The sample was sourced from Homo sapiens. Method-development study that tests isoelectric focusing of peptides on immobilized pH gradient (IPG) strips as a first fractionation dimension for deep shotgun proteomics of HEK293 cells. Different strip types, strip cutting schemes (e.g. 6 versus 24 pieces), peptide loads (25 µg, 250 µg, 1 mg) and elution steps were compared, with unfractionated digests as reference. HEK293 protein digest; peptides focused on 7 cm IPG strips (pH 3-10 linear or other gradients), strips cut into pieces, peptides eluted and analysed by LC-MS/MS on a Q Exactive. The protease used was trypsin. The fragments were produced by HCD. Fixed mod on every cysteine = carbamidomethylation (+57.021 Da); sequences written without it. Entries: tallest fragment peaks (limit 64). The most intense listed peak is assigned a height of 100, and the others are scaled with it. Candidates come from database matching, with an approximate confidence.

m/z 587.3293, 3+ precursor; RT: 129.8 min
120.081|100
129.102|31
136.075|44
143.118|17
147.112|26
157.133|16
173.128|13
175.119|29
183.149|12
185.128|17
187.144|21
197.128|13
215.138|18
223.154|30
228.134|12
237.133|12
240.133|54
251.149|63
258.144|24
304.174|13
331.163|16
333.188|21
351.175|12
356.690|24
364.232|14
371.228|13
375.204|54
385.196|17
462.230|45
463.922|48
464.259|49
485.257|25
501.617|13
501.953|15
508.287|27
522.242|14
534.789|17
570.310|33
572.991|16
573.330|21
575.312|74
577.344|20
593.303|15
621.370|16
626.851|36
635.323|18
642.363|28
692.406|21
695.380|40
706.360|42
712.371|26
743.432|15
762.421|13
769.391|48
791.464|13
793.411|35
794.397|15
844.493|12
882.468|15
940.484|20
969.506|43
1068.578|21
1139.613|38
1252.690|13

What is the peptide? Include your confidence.
#1 [+43.0058]-TLLHLAVSLGHLESAR	0.99

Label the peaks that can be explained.
575.312: y(5)
251.149: internal-LH
240.133: b(2)-H2O
464.259: y(13)+++ iso1
769.391: y(7)
463.922: y(13)+++
462.230: y(4)
969.506: y(9)
695.380: y(13)++
1139.613: y(11)
626.851: y(12)++
570.310: y(11)++
223.154: internal-LH-CO
175.119: y(1)
508.287: b(4)
712.371: y(6)
485.257: y(9)++
356.690: y(6)++
258.144: b(2)
1068.578: y(10)
692.406: b(6)
333.188: y(3)
534.789: y(10)++
185.128: internal-LA
385.196: y(7)++
621.370: b(5)
157.133: internal-LA-CO
882.468: y(8)
501.953: y(14)+++ iso1
364.232: internal-LLH
501.617: y(14)+++
1252.690: y(12)
371.228: b(3)